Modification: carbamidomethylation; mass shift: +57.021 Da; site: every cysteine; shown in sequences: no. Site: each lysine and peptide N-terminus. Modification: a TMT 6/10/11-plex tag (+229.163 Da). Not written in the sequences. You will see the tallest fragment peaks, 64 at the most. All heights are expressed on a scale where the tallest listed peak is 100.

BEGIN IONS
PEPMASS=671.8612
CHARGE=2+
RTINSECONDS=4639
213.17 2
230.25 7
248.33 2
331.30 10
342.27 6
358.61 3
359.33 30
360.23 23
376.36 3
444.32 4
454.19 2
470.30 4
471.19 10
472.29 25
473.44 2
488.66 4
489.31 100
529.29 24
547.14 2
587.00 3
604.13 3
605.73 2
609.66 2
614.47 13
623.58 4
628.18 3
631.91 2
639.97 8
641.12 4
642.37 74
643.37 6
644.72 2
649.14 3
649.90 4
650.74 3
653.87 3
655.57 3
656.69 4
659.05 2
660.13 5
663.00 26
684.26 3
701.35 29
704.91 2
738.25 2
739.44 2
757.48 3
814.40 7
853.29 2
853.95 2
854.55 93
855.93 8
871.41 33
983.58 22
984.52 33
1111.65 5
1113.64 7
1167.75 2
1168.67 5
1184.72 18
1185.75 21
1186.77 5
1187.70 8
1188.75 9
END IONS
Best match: EIGLPDEQGR
Conf.: 99%
Modifications: only the fixed ones
Chemical formula: C54[13C]4H96N15[15N]O20
Error: -1.0 ppm
Explained intensity: 76%
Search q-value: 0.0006
Species: Paratrimastix pyriformis
Observed mass: 1341.708 Da
Stretches of unproven order: none
Fragment assignments: 331.30 a1, 359.33 b1, 360.23 y3, 444.32 a2, 471.19 y4-H2O, 472.29 b2, 473.44 b2 isotope, 489.31 y4, 529.29 b3, 614.47 a4, 642.37 b4, 643.37 b4 isotope, 663.00 p-H2O++, 684.26 y6-NH3, 701.35 y6, 739.44 b5, 814.40 y7, 854.55 b6, 871.41 y8, 983.58 b7, 984.52 y9, 1111.65 b8, 1168.67 b9

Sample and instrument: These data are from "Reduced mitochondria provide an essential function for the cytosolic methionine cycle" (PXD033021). The sample was obtained from Paratrimastix pyriformis. Recorded for this sample: material: cells; tmt channels: differential centrifugation subcellular fractions (LOPIT). Proteolysis was carried out with trypsin. Fragment spectra were generated by CID and measured on Orbitrap Fusion. Fragment m/z values are accurate only to about 0.5.